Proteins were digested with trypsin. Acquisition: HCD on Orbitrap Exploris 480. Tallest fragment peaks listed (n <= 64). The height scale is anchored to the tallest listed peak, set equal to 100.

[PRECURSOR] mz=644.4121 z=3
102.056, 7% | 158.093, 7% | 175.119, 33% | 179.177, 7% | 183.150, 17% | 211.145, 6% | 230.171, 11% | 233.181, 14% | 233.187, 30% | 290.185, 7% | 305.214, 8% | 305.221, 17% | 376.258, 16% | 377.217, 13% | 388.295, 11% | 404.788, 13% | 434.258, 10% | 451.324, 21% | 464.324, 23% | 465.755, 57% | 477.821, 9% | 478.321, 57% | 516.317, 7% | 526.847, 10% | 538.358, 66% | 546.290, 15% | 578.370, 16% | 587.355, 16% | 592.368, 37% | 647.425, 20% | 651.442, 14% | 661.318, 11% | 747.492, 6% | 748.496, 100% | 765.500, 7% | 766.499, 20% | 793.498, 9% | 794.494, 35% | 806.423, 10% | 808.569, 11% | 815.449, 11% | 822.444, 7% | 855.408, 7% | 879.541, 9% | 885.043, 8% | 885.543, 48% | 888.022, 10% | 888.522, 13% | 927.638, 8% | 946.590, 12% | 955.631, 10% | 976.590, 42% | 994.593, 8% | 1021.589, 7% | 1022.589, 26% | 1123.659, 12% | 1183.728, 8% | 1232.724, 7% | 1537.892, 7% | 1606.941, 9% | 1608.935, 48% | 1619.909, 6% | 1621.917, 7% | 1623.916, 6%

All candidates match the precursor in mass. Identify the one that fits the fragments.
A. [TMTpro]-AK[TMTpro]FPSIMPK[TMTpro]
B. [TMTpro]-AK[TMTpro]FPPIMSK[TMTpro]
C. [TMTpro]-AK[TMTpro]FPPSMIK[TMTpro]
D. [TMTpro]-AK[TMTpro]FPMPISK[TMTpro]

The answer is [TMTpro]-AK[TMTpro]FPMPISK[TMTpro], option D. Count the b and y ions that match: 10 for A, 11 for B, 10 for C and 15 for D.

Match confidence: fairly confident, 90%
Fragment matches:
376.258 b1
404.788 b2^2
451.324 y1
478.321 b3^2
526.847 b4^2
538.358 y2
592.368 b5^2
651.442 y3
748.496 y4
808.569 b2
879.541 y5
927.638 a3
955.631 b3
976.590 y6
1123.659 y7
1183.728 b5